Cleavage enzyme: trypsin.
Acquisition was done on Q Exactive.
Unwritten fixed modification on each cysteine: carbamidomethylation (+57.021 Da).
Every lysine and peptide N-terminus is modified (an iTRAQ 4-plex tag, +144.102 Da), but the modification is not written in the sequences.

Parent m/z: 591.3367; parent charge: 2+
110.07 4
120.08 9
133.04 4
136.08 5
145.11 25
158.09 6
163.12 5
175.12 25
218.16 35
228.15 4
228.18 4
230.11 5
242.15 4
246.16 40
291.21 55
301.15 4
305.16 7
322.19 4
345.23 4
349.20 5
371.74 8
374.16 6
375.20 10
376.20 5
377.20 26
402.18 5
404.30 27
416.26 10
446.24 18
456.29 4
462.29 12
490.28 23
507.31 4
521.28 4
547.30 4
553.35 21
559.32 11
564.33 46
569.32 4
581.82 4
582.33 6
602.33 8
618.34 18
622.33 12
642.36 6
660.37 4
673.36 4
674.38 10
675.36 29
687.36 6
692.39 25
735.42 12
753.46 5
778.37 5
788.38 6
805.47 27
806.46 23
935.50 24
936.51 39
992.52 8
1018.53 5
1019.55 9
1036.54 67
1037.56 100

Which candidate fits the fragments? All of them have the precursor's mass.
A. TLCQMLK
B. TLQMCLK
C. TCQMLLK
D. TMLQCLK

Best fit: D
Series b and y, matched ions: 5 for A, 7 for B, 5 for C and 11 for D.

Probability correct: 0.99
Peak annotations: 291.21 [y1 +K], 404.30 [y2 +L], 564.33 [y3 +C], 692.39 [y4 +Q], 805.47 [y5 +L], 936.51 [y6 +M], 246.16 [b1 +T], 377.20 [b2 +M], 490.28 [b3 +L], 618.34 [b4 +Q], 778.37 [b5 +C], 547.30 [y3-NH3], 674.38 [y4-H2O], 675.36 [y4-NH3], 218.16 [a1], 349.20 [a2], 462.29 [a3], 582.33 [precursor-H2O 2+], 242.15 [internal LQ], 402.18 [internal LQC], 133.04 [immonium C(cam)], 145.11 [tag ion]